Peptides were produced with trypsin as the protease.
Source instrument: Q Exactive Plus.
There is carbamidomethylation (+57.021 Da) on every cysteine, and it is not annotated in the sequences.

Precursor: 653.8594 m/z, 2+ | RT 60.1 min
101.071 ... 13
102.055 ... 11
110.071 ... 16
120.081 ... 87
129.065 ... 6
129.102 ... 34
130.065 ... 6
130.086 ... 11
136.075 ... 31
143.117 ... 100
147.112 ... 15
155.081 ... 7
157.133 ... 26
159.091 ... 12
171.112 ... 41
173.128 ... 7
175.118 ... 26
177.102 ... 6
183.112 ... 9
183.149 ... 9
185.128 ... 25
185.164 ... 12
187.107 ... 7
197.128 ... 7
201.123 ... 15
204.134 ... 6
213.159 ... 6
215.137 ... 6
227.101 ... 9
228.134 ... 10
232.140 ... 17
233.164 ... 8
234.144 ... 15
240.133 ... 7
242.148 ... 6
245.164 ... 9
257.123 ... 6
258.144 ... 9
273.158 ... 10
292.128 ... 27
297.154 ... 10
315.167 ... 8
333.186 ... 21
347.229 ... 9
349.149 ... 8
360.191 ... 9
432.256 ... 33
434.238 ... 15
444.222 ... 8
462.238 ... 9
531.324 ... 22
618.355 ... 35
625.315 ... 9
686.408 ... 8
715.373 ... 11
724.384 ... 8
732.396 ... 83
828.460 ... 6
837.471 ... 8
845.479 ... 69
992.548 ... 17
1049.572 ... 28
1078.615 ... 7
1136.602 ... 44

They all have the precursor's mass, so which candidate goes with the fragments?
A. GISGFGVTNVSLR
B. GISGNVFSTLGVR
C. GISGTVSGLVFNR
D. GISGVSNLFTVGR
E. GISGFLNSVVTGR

E: GISGFLNSVVTGR.

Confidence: 99%
Labelled peaks: 120.081 -> F immonium, 143.117 -> a2, 171.112 -> b2, 173.128 -> int. IS-CO, 175.118 -> y1, 183.112 -> int. IS-H2O, 187.107 -> int. SV, 201.123 -> int. IS, 228.134 -> int. LN, 232.140 -> y2, 240.133 -> b3-H2O, 258.144 -> b3, 292.128 -> int. SGF, 297.154 -> b4-H2O, 315.167 -> b4, 333.186 -> y3, 432.256 -> y4, 434.238 -> a5, 444.222 -> b5-H2O, 462.238 -> b5, 531.324 -> y5, 618.355 -> y6, 715.373 -> y7-NH3, 732.396 -> y7, 828.460 -> y8-NH3, 845.479 -> y8, 992.548 -> y9, 1049.572 -> y10, 1136.602 -> y11